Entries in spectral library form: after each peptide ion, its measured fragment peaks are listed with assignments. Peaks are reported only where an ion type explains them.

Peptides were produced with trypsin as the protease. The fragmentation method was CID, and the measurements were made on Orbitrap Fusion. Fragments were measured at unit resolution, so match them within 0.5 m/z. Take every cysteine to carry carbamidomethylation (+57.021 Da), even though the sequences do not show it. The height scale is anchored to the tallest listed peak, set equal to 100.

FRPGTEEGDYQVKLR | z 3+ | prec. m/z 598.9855
(287.14,24) = b2-NH3 | (304.17,22) = b2 | (403.98,100) = y6++ | (416.32,45) = y3 |
(417.31,14) = y3 isotope | (461.40,12) = y7++ | (486.30,36) = b9-H2O++ | (490.04,31) = y8++ |
(515.41,65) = y4 | (516.43,28) = y4 isotope | (554.61,40) = y9++ | (576.98,12) = b10++ |
(593.28,11) = prec-H2O+++ | (640.89,24) = b11++ | (643.52,25) = y5 | (688.31,26) = b6 |
(690.58,20) = b12++ | (746.67,38) = y13++ | (806.54,18) = y6 | (817.42,14) = b7 |
(921.61,11) = y7 | (989.48,48) = b9 | (990.49,38) = b9 isotope
Match confidence: 99%

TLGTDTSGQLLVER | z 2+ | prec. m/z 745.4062
(304.14,28) = y2 | (403.20,71) = y3 | (404.21,10) = y3 isotope | (488.28,12) = b5 |
(516.35,45) = y4 | (517.36,11) = y4 isotope | (571.24,16) = b6-H2O | (629.47,100) = y5 |
(630.55,27) = y5 isotope | (638.47,42) = y12++ | (658.25,9) = b7-H2O | (676.31,26) = b7 |
(733.45,13) = b8 | (736.38,82) = prec-H2O++ | (757.38,13) = y6 | (814.45,61) = y7 |
(815.52,17) = y7 isotope | (901.53,47) = y8 | (902.48,19) = y8 isotope | (956.50,11) = b10-H2O |
(974.41,19) = b10 | (1002.53,56) = y9 | (1003.51,20) = y9 isotope | (1069.47,16) = b11-H2O |
(1087.50,18) = b11 | (1088.42,13) = b11 isotope | (1117.62,34) = y10 | (1118.57,14) = y10 isotope |
(1275.63,55) = y12 | (1276.59,20) = y12 isotope
Match confidence: 99%